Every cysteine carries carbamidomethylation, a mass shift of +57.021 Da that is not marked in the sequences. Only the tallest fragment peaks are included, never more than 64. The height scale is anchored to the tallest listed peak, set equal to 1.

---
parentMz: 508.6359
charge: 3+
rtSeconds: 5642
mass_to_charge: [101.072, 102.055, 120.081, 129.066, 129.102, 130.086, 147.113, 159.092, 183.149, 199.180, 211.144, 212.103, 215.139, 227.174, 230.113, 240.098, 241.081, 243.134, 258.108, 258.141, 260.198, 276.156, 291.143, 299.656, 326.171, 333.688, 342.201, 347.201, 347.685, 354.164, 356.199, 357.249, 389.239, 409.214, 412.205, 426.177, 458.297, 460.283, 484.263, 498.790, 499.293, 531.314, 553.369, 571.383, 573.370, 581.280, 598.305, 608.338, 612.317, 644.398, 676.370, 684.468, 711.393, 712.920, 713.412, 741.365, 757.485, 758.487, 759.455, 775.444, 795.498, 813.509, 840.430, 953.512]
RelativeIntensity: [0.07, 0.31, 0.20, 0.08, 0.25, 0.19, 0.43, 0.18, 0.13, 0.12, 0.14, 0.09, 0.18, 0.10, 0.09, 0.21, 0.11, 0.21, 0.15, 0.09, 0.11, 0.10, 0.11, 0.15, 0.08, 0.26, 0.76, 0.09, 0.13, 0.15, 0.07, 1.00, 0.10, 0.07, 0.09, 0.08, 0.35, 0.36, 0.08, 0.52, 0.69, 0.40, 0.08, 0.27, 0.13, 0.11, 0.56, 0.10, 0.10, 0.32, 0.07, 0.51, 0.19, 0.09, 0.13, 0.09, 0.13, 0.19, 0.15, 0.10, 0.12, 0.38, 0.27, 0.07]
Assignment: VNRNNLELLTPLK [99%]
Intensity explained: 51%; Bonds covered: 10 of 12; Measured neutral mass: 1522.886 Da
Fragment matches:
357.249	y3
598.305	b5
684.468	y6
147.113	y1
813.509	y7
458.297	y4
102.055	imm. E
840.430	b7
571.383	y5
129.102	y1-H2O
243.134	int. LE
711.393	b6
130.086	y1-NH3
215.139	int. LT
299.656	b5²⁺
211.144	int. PL
347.685	b6-NH3²⁺
183.149	int. PL-CO
795.498	y7-H2O
199.180	int. LL-CO
581.280	b5-NH3
260.198	y2
291.143	b5-NH3²⁺
227.174	int. LL
412.205	b7-NH3²⁺
712.920	y12²⁺
553.369	y5-H2O
484.263	b4
356.199	b6²⁺
953.512	b8

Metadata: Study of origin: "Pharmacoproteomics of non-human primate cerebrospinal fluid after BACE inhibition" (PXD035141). Taxonomy: Macaca mulatta. Recorded for this sample: material: cerebrospinal fluid. Cleaved with trypsin. Fragmentation: HCD; instrument: Q Exactive.